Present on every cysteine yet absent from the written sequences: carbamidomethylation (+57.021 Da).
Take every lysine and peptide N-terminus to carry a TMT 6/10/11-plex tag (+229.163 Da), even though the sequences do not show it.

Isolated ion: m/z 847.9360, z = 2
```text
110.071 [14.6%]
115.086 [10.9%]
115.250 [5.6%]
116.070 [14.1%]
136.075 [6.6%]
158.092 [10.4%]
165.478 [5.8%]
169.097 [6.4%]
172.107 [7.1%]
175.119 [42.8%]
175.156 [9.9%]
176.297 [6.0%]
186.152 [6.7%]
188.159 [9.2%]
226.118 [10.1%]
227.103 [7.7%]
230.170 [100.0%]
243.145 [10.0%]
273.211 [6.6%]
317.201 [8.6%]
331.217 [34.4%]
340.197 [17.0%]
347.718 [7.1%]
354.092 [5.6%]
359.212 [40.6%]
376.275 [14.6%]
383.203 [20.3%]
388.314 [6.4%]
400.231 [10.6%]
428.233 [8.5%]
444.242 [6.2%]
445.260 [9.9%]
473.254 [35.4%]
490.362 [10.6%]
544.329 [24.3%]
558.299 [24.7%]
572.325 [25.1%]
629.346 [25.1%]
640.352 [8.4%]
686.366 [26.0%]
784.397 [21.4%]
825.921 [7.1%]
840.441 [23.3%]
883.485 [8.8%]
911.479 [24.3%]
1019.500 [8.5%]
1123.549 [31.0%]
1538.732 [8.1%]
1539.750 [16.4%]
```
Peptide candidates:
* ENVGGPGAPEGTPAGR, probability 99%
Calculated monoisotopic mass: 1693.8587 Da
Error: -0.7 ppm
Matched intensity: 70%
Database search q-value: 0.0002
Protein match: BRD4-interacting chromatin-remodeling complex-associated protein (BICRA, Q9NZM4)
Species: Homo sapiens
Measured neutral mass: 1693.857 Da
Peaks accounted for: {"230.170": "intact tag", "175.119": "y1", "359.212": "b1", "473.254": "b2", "331.217": "a1", "1123.549": "y13", "686.366": "b5", "572.325": "b3", "629.346": "b4", "558.299": "y6", "911.479": "b8", "544.329": "a3", "840.441": "b7", "784.397": "y8", "383.203": "y4-17", "400.231": "y4", "158.092": "y1-17", "226.118": "internal PGA", "445.260": "a2", "883.485": "a8", "227.103": "internal PE", "169.097": "internal AP"}

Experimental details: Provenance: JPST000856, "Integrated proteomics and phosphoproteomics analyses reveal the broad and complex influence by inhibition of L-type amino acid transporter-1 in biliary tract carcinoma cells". Sample: Homo sapiens. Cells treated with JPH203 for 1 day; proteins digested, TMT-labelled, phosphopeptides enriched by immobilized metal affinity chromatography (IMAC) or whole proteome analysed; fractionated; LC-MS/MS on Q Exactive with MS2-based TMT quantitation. Recorded for this sample: strain: KKU-055; material: biliary tract cancer cells; extract: whole proteome. Protease for the digest: trypsin. For these measurements the instrument was Q Exactive.